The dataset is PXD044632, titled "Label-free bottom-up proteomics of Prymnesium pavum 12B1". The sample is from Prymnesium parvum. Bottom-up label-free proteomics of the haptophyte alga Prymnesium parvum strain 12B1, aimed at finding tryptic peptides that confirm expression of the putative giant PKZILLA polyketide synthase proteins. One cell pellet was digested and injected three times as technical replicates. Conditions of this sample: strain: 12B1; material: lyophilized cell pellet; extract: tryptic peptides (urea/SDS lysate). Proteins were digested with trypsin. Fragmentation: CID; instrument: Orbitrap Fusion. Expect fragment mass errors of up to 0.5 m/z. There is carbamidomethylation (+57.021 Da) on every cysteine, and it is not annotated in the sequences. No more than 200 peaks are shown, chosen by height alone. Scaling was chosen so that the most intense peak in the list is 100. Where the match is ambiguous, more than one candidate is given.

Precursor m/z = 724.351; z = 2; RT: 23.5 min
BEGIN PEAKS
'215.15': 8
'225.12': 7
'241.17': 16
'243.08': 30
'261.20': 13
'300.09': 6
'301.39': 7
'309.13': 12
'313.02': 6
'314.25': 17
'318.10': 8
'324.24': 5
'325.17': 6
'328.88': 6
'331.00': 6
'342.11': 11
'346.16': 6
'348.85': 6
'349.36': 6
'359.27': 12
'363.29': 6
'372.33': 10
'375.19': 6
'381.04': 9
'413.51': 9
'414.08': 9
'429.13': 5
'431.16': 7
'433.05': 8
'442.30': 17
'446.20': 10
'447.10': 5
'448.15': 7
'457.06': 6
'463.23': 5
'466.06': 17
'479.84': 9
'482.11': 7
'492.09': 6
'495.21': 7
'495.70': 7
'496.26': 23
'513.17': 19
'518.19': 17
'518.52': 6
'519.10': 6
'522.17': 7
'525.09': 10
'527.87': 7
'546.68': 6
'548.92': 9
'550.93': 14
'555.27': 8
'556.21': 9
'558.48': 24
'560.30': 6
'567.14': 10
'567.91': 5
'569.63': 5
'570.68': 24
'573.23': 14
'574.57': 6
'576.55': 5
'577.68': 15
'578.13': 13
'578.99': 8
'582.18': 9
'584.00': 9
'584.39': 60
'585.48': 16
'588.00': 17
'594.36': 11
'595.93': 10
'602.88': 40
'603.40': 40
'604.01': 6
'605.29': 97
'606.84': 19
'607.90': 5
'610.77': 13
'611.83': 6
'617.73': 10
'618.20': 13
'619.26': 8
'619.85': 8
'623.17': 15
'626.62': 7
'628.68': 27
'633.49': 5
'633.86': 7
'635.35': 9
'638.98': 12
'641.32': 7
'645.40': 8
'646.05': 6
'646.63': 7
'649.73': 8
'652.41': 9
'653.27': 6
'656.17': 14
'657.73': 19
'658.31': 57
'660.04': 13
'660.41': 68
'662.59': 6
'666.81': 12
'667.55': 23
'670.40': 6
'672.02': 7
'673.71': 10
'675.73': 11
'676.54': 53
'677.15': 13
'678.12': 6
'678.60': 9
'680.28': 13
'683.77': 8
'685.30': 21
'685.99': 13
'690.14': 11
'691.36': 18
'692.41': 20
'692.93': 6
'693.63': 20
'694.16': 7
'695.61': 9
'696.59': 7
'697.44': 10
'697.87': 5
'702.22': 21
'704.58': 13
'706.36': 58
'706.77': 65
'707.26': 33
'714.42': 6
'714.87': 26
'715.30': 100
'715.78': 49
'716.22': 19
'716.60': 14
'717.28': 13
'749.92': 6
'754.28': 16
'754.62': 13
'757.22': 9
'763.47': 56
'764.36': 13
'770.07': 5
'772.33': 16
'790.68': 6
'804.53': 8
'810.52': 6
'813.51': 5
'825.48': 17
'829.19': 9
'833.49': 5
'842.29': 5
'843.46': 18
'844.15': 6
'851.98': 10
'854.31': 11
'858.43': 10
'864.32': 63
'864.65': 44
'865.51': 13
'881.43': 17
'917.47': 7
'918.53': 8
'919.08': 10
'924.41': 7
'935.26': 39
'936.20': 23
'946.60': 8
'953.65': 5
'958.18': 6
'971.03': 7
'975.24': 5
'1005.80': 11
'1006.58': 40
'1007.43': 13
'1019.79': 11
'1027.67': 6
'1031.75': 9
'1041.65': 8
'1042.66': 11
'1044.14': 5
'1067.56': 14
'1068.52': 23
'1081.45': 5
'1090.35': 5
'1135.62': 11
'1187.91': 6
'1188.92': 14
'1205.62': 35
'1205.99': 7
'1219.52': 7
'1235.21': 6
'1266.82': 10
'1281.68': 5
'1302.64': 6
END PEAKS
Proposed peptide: LEAQAATSASEQNK (0.99)
PTMs: none
Matched intensity: 30%
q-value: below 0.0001
Species: Prymnesium parvum
Fragment matches: 215.15 -> a2 | 225.12 -> b2-H2O | 261.20 -> y2 | 314.25 -> b3 | 442.30 -> b4 | 496.26 -> b5-NH3 | 513.17 -> b5 | 518.19 -> y4 | 584.39 -> b6 | 585.48 -> b6 isotope | 603.40 -> y12++ | 605.29 -> y5 | 676.54 -> y6 | 685.30 -> b7 | 715.30 -> parent-H2O++ | 763.47 -> y7 | 764.36 -> y7 isotope | 772.33 -> b8 | 825.48 -> b9-H2O | 843.46 -> b9 | 864.32 -> y8 | 917.47 -> y9-H2O | 935.26 -> y9 | 936.20 -> y9 isotope | 1006.58 -> y10 | 1007.43 -> y10 isotope | 1205.62 -> y12